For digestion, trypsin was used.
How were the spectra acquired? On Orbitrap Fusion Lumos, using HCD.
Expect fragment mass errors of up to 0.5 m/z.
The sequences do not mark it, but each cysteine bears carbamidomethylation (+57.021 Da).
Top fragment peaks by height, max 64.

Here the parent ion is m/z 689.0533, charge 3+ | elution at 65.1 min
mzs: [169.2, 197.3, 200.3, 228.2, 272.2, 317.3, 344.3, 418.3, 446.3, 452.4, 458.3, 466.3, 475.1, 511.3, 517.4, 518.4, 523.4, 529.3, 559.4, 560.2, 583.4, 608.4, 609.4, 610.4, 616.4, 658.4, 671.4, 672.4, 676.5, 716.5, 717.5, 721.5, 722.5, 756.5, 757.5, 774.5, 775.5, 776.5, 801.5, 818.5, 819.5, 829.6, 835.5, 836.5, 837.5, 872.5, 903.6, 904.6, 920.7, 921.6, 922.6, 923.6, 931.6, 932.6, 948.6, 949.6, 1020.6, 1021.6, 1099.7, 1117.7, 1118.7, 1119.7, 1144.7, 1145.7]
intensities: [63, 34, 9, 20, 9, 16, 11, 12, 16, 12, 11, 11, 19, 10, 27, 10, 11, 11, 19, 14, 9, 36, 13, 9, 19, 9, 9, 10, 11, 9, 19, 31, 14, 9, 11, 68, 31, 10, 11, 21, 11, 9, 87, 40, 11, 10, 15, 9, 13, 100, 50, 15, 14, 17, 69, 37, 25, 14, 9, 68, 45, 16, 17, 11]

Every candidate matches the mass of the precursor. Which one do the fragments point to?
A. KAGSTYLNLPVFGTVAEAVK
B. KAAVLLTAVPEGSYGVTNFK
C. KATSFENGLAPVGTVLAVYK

Best fit: A
Counting the matched b and y ions gives 22 for A, 4 for B and 10 for C.

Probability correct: 99%
Explained peaks:
  317.3 y3
  446.3 y4
  517.4 y5
  616.4 y6
  717.5 y7
  774.5 y8
  921.6 y9
  1020.6 y10
  1117.7 y11
  559.4 y11^2+
  200.3 b2
  344.3 b4
  608.4 b6
  721.5 b7
  835.5 b8
  418.3 b8^2+
  948.6 b9
  475.1 b9^2+
  523.4 b10^2+
  1144.7 b11
  228.2 y2-18
  756.5 y8-18
  757.5 y8-17
  903.6 y9-18
  1099.7 y11-18
  818.5 b8-17
  931.6 b9-17
  716.5 b14-18^2+
  801.5 b16-18^2+
  518.4 y5 13C
  609.4 b6 13C
  722.5 b7 13C
  775.5 y8 13C
  819.5 b8-17 13C
  836.5 b8 13C
  922.6 y9 13C
  949.6 b9 13C
  1021.6 y10 13C
  1118.7 y11 13C
  1145.7 b11 13C